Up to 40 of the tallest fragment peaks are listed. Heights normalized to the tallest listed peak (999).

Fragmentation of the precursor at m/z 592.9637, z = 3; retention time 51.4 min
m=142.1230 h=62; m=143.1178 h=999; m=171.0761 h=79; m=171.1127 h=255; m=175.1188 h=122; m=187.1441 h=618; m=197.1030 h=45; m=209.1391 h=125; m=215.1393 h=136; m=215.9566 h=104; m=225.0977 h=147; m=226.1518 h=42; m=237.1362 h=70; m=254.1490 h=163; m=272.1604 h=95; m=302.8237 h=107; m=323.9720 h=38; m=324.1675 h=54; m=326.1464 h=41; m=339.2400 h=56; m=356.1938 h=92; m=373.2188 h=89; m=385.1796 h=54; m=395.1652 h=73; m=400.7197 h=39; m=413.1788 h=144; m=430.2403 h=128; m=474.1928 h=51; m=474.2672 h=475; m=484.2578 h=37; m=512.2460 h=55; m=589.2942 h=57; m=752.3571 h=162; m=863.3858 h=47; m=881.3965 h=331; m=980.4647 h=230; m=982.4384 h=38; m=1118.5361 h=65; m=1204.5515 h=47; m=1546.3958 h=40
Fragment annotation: a(2) at 143.1178 | b(2) at 171.1127 | y(1) at 175.1188 | int(IT-28) at 187.1441 | int(SH-28) at 197.1030 | int(HV-28) at 209.1391 | int(IT) at 215.1393 | int(SH) at 225.0977 | int(HV) at 237.1362 | b(3)-18 at 254.1490 | b(3) at 272.1604 | int(SHV) at 324.1675 | int(TSH) at 326.1464 | y(3)-17 at 356.1938 | y(3) at 373.2188 | int(STSH) at 413.1788 | y(4) at 474.2672 | y(5) at 589.2942 | y(6) at 752.3571 | y(7)-18 at 863.3858 | y(7) at 881.3965 | y(8) at 980.4647 | y(10) at 1204.5515
Possible peptides:
* GITISTSHVEYDTPTR 99%
Chemical formula: C76H121N21O28
Monoisotopic mass: 1775.8690 Da
Precursor mass error: +0.2 ppm
Explained intensity: 81%
Bonds covered: 10 of 15
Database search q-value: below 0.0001

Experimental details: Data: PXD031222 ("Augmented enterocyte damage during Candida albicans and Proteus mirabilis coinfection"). The study covers Candida albicans and Proteus mirabilis HI4320. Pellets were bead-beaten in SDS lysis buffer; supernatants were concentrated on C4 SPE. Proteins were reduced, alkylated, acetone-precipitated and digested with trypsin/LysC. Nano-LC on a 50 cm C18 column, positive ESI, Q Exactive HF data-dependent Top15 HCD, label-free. The sample: strain: HI4320; medium: KBM cell culture medium; treatment: none (unconditioned medium); time: 5 h. Digested with trypsin. These spectra were measured on Q Exactive HF.